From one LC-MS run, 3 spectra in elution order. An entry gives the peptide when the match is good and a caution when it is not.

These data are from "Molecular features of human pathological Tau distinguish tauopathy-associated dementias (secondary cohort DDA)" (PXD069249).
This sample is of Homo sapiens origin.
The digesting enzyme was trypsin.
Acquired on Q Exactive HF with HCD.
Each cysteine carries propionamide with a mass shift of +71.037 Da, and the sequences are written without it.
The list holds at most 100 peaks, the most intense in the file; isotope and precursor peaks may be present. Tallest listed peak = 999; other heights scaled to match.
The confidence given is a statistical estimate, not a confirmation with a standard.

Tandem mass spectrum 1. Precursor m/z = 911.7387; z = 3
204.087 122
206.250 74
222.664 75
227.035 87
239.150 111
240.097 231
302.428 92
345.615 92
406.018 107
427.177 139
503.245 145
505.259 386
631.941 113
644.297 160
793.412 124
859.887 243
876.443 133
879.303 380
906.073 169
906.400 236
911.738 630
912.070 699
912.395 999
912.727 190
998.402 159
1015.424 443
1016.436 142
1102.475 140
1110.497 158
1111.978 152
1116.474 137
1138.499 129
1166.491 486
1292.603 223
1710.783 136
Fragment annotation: 505.259: y4 | 876.443: y7 | 503.245: y8^2+ | 1292.603: y11 | 859.887: y15^2+ | 1110.497: y19^2+ | 1015.424: b8 | 240.097: b2-H2O | 998.402: b8-NH3 | 1166.491: b10-NH3 | 906.073: parent-NH3^3+ | 911.738: parent^3+ | 906.400: parent-NH3^3+ M+1 | 912.070: parent^3+ M+1 | 1016.436: b8 M+1
Top hit: (+42.01)-SQKQEEENPAEETGEEKQDTQEK 0.90
Monoisotopic mass: 2732.1897 Da | Source protein: Alpha-endosulfine (ENSA, O43768) | Order taken from the database: S1-Q4, E5-N8, P9-E12, T13-E15, K17-D19, T20-K23

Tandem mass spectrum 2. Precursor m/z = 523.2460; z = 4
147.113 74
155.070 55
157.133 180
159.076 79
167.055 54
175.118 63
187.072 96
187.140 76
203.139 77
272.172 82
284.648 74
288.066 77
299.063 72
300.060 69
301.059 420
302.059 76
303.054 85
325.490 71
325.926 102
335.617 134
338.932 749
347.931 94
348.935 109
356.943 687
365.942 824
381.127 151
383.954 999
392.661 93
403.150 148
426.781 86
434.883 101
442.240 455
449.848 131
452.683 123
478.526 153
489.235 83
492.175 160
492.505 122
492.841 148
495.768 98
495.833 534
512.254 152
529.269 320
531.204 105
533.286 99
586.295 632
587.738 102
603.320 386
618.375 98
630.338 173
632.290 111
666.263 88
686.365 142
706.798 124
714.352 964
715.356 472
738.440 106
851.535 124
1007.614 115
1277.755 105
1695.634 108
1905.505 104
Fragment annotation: no ion series assigned
Top hit: none found

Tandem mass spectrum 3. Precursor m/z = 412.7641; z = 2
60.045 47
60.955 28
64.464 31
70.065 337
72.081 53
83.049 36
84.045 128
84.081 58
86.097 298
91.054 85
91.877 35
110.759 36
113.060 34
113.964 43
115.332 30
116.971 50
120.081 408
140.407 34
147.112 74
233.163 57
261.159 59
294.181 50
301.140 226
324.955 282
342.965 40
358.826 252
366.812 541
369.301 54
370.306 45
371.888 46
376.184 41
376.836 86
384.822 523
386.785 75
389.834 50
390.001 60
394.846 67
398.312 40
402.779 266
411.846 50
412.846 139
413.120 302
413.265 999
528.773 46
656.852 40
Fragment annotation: no ion series assigned
Top hit: not identified